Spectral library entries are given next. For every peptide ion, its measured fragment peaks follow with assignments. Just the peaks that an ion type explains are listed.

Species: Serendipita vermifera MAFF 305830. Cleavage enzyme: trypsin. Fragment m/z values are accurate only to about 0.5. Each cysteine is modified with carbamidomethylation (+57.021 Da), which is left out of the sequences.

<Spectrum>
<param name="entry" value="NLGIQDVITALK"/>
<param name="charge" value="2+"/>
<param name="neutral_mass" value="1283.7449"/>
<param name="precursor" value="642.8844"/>
<productMz>200.22 228.26 285.22 331.17 398.39 432.15 529.34 759.46 825.61 836.60 853.32 887.53 954.51 1000.78 1057.59 1138.60</productMz>
<height>8.3 10.3 15.1 5.8 13.5 12.4 6.9 20.2 6.0 8.6 8.2 56.6 4.5 5.8 100.0 16.8</height>
<ion>"a(2)" "b(2)" "b(3)" "y(3)" "b(4)" "y(4)" "y(10)(2+)" "y(7)" "a(8)" "b(8)-NH3" "b(8)" "y(8)" "b(9)" "y(9)" "y(10)" "b(11)"</ion>
</Spectrum>
Chance of being right: 99%

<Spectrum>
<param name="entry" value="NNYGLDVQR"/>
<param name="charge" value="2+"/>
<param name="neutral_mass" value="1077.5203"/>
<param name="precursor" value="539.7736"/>
<productMz>229.31 303.30 392.29 402.25 425.99 499.38 517.28 518.31 530.94 545.27 562.29 630.44 687.46 688.42 759.37 850.49 887.31</productMz>
<height>16.7 14.6 39.4 12.5 6.3 6.5 67.5 6.3 86.3 10.3 9.9 6.2 100.0 11.9 13.2 60.5 5.9</height>
<ion>"b(2)" "y(2)" "b(3)" "y(3)" "y(7)(2+)" "y(4)-H2O" "y(4)" "y(4)+i" "parent-H2O(2+)" "b(5)-NH3" "b(5)" "y(5)" "y(6)" "y(6)+i" "b(7)-NH3" "y(7)" "b(8)-NH3"</ion>
</Spectrum>
Chance of being right: 99%

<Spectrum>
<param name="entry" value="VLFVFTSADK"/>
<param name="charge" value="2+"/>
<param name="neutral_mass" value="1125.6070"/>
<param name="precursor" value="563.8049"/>
<productMz>185.19 213.15 315.35 333.28 360.17 420.41 503.34 505.23 554.68 606.55 668.48 767.05 767.94 914.46 915.30</productMz>
<height>6.3 10.2 5.3 5.7 15.4 30.2 3.0 10.9 38.7 16.0 31.6 31.3 16.4 100.0 23.8</height>
<ion>"a(2)" "b(2)" "y(3)-H2O" "y(3)" "b(3)" "y(4)" "y(5)-H2O" "y(9)-H2O(2+)" "parent-H2O(2+)" "b(5)" "y(6)" "y(7)" "y(7)+i" "y(8)" "y(8)+i"</ion>
</Spectrum>
Chance of being right: 90%